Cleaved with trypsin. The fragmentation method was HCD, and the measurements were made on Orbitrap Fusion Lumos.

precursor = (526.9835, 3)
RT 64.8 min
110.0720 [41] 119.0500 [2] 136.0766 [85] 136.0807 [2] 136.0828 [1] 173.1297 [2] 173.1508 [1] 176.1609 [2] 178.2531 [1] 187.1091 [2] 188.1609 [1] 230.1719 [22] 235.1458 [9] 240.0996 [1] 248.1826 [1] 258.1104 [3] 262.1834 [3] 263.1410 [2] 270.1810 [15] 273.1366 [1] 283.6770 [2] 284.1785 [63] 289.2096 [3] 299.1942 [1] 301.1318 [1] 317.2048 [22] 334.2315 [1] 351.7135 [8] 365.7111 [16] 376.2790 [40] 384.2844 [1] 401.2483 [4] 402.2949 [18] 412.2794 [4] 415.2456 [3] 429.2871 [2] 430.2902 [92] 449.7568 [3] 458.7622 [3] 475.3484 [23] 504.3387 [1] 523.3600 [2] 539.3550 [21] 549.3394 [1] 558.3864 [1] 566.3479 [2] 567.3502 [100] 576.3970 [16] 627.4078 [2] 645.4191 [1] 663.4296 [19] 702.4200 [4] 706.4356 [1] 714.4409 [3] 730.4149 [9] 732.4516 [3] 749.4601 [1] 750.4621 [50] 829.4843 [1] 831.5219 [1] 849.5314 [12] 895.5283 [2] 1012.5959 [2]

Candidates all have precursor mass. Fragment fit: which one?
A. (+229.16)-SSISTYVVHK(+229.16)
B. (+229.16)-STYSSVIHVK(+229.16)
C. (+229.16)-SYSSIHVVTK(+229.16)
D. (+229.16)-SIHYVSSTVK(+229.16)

Answer: D

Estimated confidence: 0.99
Interpreted peaks:
| m/z | ion |
|---|---|
| 110.0720 | Imm-H |
| 136.0766 | Imm-Y |
| 187.1091 | internal VS |
| 230.1719 | tag ion |
| 235.1458 | internal YV-CO |
| 263.1410 | internal YV |
| 273.1366 | internal HY-CO |
| 284.1785 | b3^2 |
| 289.2096 | a1 |
| 301.1318 | internal HY |
| 317.2048 | b1 |
| 365.7111 | b4^2 |
| 376.2790 | y1 |
| 402.2949 | a2 |
| 412.2794 | b2-H2O |
| 415.2456 | b5^2 |
| 430.2902 | b2 |
| 449.7568 | b6-H2O^2 |
| 458.7622 | b6^2 |
| 475.3484 | y2 |
| 539.3550 | a3 |
| 549.3394 | b3-H2O |
| 558.3864 | y3-H2O |
| 567.3502 | b3 |
| 576.3970 | y3 |
| 645.4191 | y4-H2O |
| 663.4296 | y4 |
| 702.4200 | a4 |
| 730.4149 | b4 |
| 732.4516 | y5-H2O |
| 750.4621 | y5 |
| 829.4843 | b5 |
| 831.5219 | y6-H2O |
| 849.5314 | y6 |
| 1012.5959 | y7 |